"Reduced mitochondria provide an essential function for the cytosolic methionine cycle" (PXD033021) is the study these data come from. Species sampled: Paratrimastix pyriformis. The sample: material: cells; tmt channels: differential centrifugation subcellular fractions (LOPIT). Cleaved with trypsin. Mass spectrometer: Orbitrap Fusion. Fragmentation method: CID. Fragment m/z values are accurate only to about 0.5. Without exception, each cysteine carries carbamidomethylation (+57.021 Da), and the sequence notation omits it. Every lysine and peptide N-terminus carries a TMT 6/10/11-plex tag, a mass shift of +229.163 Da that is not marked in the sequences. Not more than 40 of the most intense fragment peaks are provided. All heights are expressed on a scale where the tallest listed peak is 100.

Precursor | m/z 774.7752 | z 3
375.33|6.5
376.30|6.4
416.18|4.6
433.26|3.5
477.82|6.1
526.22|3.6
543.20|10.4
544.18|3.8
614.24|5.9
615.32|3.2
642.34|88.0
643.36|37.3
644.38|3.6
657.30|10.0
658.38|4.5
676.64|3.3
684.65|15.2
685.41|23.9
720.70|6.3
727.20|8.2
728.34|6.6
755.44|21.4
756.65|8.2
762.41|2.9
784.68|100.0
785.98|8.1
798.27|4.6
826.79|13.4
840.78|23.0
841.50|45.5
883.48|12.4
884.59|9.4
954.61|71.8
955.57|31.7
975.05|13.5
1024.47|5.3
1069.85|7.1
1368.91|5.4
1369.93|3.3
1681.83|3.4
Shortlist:
  QLADLLAPMADQALPGLVTR | probable, 90%
Mods: only the fixed ones
Theoretical neutral mass: 2321.2980 Da
Intensity explained: 65%
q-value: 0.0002
Source protein: Uncharacterized protein (PAPYR_1802, A0ABQ8US66)
Location: 2360-2379
Residues whose order the peaks leave open: Q1-D4, A7-A10, D11-Q12, P15-L17, T19-R20
Matched peaks:
y3 375.33
y6 642.34
y7 755.44
y8 826.79
y10 1069.85
y14 2+ 720.70
b4 657.30
b6 883.48
b13 2+ 784.68
b14 2+ 840.78
b18 2+ 1024.47
y13 2+ or b11 2+ 684.65
y9 or b7 954.61
y6 iso1 643.36
b4 iso1 658.38